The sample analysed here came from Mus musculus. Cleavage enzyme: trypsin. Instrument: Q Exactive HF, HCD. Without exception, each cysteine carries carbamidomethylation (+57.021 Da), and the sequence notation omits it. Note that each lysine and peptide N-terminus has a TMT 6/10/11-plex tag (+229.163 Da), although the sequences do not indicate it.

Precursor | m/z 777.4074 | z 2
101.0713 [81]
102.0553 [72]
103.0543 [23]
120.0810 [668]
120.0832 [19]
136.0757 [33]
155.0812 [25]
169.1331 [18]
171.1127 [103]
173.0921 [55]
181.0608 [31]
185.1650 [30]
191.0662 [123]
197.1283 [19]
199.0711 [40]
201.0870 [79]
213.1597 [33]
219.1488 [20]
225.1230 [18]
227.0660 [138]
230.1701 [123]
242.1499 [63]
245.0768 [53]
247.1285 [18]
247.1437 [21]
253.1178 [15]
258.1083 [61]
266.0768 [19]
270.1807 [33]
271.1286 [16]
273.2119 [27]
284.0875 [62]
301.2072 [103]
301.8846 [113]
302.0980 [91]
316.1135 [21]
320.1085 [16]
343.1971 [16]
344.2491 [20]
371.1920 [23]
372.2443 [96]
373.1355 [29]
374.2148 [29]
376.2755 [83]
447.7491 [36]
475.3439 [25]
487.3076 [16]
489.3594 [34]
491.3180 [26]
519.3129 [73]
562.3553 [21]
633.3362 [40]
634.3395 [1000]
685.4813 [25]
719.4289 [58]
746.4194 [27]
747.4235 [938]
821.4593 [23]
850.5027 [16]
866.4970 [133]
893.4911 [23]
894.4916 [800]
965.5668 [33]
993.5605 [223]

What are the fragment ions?
191.0662 = y2 +DG | 320.1085 = y3 +E | 301.2072 = b1 +A | 372.2443 = b2 +A | 519.3129 = b3 +F | 634.3395 = b4 +D | 747.4235 = b5 +I | 894.4916 = b6 +F | 993.5605 = b7 +V | 302.0980 = y3-18 | 373.1355 = y4-18 | 273.2119 = a1 | 344.2491 = a2 | 491.3180 = a3 | 719.4289 = a5 | 866.4970 = a6 | 965.5668 = a7 | 171.1127 = internal LG | 173.0921 = internal AE-28 | 185.1650 = internal VL-28 | 201.0870 = internal AE | 213.1597 = internal VL | 219.1488 = internal FV-28 | 227.0660 = internal ED-18 | 242.1499 = internal LGA | 245.0768 = internal ED | 247.1437 = internal FV | 258.1083 = internal GAE | 270.1807 = internal VLG | 316.1135 = internal AED | 371.1920 = internal LGAE | 102.0553 = E immonium | 120.0810 = F immonium | 230.1701 = whole tag

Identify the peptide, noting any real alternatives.
AAFDIFVLGAEDG
ID confidence: 99%

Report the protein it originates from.
Troponin C, slow skeletal and cardiac muscles (Tnnc1, P19123), residues 22 to 34.

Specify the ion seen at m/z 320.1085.
m/z 320.1085, ion y3, the last 3 residues (EDG), charge 1+.

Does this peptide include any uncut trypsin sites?
It has none.